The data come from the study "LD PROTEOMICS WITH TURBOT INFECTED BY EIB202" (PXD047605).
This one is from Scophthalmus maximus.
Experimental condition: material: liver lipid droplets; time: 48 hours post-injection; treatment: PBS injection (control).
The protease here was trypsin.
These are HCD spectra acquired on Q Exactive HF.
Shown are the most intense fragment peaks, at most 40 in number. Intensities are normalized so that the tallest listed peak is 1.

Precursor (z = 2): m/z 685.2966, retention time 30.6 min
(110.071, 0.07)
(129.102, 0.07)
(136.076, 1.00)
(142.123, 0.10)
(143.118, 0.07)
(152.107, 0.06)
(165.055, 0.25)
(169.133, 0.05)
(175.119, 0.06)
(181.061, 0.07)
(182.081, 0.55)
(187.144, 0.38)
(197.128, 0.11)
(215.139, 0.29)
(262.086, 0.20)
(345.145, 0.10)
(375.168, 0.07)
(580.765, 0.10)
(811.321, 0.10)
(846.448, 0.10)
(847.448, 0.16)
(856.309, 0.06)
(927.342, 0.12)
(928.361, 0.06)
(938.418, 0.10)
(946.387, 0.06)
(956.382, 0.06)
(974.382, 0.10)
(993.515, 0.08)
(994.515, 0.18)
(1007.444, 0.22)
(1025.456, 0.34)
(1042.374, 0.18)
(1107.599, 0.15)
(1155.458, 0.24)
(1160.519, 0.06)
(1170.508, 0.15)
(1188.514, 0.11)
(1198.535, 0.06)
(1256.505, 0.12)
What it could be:
- LTLDAGHDDSYY, probability 0.99
Modifications: none | Molecular formula: C60H84N14O23 | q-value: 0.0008 | Precursor neutral mass: 1368.579 Da | Order taken from the database: G6-D9
Marked peaks: 110.071 is imm. H | 136.076 is imm. Y | 182.081 is y1 | 187.144 is a2 | 197.128 is b2-H2O | 215.139 is b2 | 345.145 is y2 | 856.309 is y7 | 927.342 is y8 | 938.418 is b9 | 1007.444 is b10-H2O | 1025.456 is b10 | 1042.374 is y9 | 1155.458 is y10 | 1160.519 is a11 | 1170.508 is b11-H2O | 1188.514 is b11 | 1256.505 is y11